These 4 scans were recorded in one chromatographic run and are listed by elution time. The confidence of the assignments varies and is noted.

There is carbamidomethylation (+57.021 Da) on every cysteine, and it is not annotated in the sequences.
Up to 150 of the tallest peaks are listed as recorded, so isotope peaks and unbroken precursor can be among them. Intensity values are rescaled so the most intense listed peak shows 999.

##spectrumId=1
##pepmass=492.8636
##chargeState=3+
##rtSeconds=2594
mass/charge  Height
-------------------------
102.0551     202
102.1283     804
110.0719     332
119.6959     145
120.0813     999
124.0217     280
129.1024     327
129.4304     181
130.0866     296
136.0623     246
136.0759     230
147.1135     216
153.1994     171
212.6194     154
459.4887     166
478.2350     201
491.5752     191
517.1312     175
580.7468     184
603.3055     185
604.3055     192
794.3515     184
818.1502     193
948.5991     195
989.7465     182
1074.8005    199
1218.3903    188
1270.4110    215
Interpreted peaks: -
Candidates, best first: unknown
Observed mass: 1475.569 Da

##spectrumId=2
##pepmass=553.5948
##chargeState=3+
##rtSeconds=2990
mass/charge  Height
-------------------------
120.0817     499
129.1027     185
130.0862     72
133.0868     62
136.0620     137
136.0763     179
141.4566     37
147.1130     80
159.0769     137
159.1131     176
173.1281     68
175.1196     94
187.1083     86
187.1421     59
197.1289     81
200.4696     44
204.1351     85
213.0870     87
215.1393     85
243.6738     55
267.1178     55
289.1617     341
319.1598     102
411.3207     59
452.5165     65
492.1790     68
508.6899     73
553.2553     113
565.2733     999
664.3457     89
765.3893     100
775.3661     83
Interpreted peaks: 175.1196 is y1+; 289.1617 is y2+; 565.2733 is y4+; 664.3457 is y5+; 765.3893 is y6+; 159.0769 is b2+; 197.1289 is int IT-H2O; 215.1393 is int IT; 120.0817 is imm. F
Candidates, best first:
- ASGTSM[Oxidation]ITETVFENR (confidence 0.90)
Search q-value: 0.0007
Observed mass: 1657.763 Da

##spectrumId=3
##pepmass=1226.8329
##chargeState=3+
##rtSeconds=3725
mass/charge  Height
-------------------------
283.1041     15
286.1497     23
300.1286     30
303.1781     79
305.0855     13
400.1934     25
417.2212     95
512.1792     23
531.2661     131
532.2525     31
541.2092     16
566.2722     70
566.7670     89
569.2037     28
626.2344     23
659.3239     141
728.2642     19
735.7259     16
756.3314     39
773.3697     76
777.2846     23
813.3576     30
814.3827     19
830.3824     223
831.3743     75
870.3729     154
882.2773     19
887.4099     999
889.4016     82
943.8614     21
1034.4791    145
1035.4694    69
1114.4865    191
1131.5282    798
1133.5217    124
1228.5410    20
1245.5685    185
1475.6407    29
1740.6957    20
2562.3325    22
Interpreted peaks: -
Candidates, best first: unassigned
Observed mass: 3677.477 Da

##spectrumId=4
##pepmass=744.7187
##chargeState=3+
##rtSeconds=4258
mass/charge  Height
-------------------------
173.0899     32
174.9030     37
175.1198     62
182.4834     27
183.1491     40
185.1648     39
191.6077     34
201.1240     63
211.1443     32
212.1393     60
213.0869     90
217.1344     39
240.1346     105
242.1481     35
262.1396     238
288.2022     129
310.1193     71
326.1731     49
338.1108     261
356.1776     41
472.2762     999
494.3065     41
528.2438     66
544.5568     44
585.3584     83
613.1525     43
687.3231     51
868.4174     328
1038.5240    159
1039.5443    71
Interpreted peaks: 262.1396 is y2+; 472.2762 is y4+; 585.3584 is y5+; 687.3231 is b7+; 183.1491 is int IP-CO; 201.1240 is int TV; 211.1443 is int IP; 242.1481 is int LQ; 326.1731 is int PID
Candidates, best first:
- GGKDETVETVENFLQIPIDK (confidence 0.60)
- none of these (confidence 0.40)
Observed mass: 2231.134 Da

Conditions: Proteomics-type runs of Bacillus samples. Recorded for this sample: organism: Bacillus sp. Digestion protease: trypsin.